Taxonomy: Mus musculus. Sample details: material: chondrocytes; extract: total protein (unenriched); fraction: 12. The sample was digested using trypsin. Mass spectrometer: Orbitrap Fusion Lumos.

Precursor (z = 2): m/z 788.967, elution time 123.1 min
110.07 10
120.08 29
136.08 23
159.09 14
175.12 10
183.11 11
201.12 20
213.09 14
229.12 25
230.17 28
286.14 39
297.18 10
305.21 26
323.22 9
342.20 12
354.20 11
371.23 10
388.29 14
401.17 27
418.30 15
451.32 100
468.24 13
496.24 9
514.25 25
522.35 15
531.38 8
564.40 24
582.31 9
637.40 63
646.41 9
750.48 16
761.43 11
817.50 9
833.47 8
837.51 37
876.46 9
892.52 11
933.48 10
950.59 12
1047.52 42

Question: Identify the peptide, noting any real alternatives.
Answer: LDGLDLISIWK(+304.21) (confident, 99%)

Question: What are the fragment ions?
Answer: {"451.32": "y1+", "637.40": "y2+", "750.48": "y3+", "837.51": "y4+", "950.59": "y5+", "229.12": "b2+", "286.14": "b3+", "514.25": "b5+", "496.24": "b5-H2O+", "201.12": "a2+", "342.20": "int(LDL)", "401.17": "int(DGLD)", "159.09": "imm. W", "305.21": "whole tag"}

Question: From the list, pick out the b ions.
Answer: b2, b3 and b5.